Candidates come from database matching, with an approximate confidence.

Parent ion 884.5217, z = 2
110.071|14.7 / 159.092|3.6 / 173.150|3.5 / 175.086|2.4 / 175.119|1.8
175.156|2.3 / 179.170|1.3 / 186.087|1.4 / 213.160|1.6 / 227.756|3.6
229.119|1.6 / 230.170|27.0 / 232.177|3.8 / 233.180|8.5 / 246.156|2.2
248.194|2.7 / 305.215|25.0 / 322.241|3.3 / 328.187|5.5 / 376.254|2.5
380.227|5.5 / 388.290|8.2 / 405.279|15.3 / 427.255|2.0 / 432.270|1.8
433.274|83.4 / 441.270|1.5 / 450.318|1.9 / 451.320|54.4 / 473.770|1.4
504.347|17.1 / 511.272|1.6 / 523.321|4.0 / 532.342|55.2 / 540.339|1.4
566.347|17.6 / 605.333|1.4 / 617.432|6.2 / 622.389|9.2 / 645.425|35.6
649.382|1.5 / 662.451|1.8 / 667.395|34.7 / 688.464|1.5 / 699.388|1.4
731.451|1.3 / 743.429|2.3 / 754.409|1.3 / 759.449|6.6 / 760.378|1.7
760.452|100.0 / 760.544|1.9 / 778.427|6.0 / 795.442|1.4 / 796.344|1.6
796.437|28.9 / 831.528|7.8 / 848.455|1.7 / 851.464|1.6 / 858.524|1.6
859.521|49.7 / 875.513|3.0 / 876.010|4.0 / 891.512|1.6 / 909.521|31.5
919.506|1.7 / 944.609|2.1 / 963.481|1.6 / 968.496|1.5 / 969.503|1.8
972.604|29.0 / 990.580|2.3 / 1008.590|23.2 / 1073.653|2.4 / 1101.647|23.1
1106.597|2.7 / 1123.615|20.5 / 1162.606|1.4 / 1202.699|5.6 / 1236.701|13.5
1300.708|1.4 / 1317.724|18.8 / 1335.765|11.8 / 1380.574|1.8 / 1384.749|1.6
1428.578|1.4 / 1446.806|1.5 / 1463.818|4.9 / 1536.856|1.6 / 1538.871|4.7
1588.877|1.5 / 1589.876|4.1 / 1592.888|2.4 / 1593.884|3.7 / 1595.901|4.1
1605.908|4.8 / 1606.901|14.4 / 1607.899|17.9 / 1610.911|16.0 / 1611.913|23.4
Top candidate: (+304.21)-QVIDVLETDK(+304.21) (firm, 99%)
Chemical formula: C66[13C]14H136N14[15N]4O25 | Calculated mass: 1767.0275 Da | Intensity explained: 74% | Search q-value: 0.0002 | Protein: Nucleobindin-2 (NUCB2, P80303) | Location: 60-69 | Observed mass: 1767.029 Da
Peaks accounted for:
760.452: b4
433.274: b1
532.342: b2
451.320: y1
859.521: b5
645.425: b3
667.395: y3
909.521: y5
972.604: b6
796.437: y4
305.215: tag ion
1008.590: y6
1101.647: b7
1123.615: y7
1317.724: b9
566.347: y2
504.347: a2
405.279: a1
1236.701: y8
1335.765: y9
831.528: a5
617.432: a3
778.427: y4-H2O
1202.699: b8
328.187: internal VID
876.010: prec-NH3^2+
875.513: prec-H2O^2+
1106.597: y7-NH3
1073.653: a7
743.429: b4-NH3
990.580: y6-H2O
944.609: a6
427.255: internal VIDV
891.512: y5-H2O
229.119: internal ID
213.160: internal VI
441.270: internal IDVL
649.382: y3-H2O

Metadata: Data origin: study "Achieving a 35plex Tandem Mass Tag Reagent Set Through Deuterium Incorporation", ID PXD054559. The sample analysed here came from Homo sapiens. The study extends TMTpro isobaric tagging to a 35-plex set by adding deuterium-containing reporter variants, normalising non-deuterated and deuterated channels as separate sub-plexes joined by a bridge channel. The approach was applied to compare protein expression between human cell lines and to a cysteine chemoproteomics experiment for compounds binding Pin1 cysteine-113. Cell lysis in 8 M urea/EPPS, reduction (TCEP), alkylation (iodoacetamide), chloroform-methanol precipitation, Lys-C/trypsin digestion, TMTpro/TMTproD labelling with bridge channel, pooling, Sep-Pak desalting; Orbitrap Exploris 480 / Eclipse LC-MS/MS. Recorded for this sample: material: cells. Digested with trypsin. Spectra were acquired by HCD fragmentation.